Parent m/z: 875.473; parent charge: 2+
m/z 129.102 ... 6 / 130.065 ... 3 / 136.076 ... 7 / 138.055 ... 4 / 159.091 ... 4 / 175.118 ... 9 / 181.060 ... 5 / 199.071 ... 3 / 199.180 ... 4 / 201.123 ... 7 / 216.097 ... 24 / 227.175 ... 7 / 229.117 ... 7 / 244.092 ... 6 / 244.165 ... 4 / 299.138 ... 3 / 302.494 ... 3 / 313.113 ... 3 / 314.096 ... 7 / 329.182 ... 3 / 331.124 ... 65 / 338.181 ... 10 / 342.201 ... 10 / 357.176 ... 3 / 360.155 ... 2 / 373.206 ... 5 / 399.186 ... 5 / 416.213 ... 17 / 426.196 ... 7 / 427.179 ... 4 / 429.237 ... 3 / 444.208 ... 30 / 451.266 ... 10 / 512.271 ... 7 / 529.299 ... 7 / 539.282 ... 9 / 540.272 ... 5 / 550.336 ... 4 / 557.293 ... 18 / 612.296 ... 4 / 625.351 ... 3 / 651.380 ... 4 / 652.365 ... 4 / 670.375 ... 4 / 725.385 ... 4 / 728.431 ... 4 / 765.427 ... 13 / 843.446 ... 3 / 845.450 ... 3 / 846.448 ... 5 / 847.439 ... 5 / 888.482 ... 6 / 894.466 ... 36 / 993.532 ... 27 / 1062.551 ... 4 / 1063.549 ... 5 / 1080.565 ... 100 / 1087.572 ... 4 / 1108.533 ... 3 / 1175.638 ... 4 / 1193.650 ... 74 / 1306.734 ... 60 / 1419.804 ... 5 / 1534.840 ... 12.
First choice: SQDILLSVENTVIYR (confidence 99%)
Modifications: none
Monoisotopic mass: 1748.9309 Da
Explained intensity: 86%
Bonds covered: 13 of 14
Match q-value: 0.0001
From protein: Vitamin K-dependent protein S (PROS1, P07225)
Location: 547-561
Protein's organism: Homo sapiens
Precursor neutral mass: 1748.931 Da
Residues whose order the peaks leave open: S1-Q2
Labelled peaks:
m/z 129.102 ... 6 (?) / 130.065 ... 3 (?) / 136.076 ... 7 (imm. Y) / 138.055 ... 4 (?) / 159.091 ... 4 (?) / 175.118 ... 9 (y1) / 181.060 ... 5 (?) / 199.071 ... 3 (b2-NH3) / 199.180 ... 4 (IL-CO internal) / 201.123 ... 7 (LS internal) / 216.097 ... 24 (b2) / 227.175 ... 7 (IL internal) / 229.117 ... 7 (DI internal) / 244.092 ... 6 (QD internal) / 244.165 ... 4 (?) / 299.138 ... 3 (?) / 302.494 ... 3 (?) / 313.113 ... 3 (b3-H2O) / 314.096 ... 7 (b3-NH3) / 329.182 ... 3 (?) / 331.124 ... 65 (b3) / 338.181 ... 10 (y2) / 342.201 ... 10 (DIL internal) / 357.176 ... 3 (QDI internal) / 360.155 ... 2 (?) / 373.206 ... 5 (?) / 399.186 ... 5 (?) / 416.213 ... 17 (a4) / 426.196 ... 7 (b4-H2O) / 427.179 ... 4 (b4-NH3) / 429.237 ... 3 (LSVE internal) / 444.208 ... 30 (b4) / 451.266 ... 10 (y3) / 512.271 ... 7 (?) / 529.299 ... 7 (a5) / 539.282 ... 9 (b5-H2O) / 540.272 ... 5 (?) / 550.336 ... 4 (y4) / 557.293 ... 18 (b5) / 612.296 ... 4 (?) / 625.351 ... 3 (?) / 651.380 ... 4 (y5) / 652.365 ... 4 (b6-H2O) / 670.375 ... 4 (b6) / 725.385 ... 4 (?) / 728.431 ... 4 (?) / 765.427 ... 13 (y6) / 843.446 ... 3 (?) / 845.450 ... 3 (?) / 846.448 ... 5 (?) / 847.439 ... 5 (?) / 888.482 ... 6 (?) / 894.466 ... 36 (y7) / 993.532 ... 27 (y8) / 1062.551 ... 4 (y9-H2O) / 1063.549 ... 5 (y9-NH3) / 1080.565 ... 100 (y9) / 1087.572 ... 4 (?) / 1108.533 ... 3 (?) / 1175.638 ... 4 (y10-H2O) / 1193.650 ... 74 (y10) / 1306.734 ... 60 (y11) / 1419.804 ... 5 (y12) / 1534.840 ... 12 (y13).

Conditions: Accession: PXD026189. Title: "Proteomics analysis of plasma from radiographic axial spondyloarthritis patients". The sample analysed here came from Homo sapiens. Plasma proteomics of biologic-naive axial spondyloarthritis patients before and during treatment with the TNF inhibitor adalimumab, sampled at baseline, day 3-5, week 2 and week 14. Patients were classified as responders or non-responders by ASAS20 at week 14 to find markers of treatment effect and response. The sample: material: depleted plasma; time: baseline; treatment: none (pre-treatment); clinical group: axial spondyloarthritis, responder. The sample was digested using trypsin. Analysis was carried out on Q Exactive HF.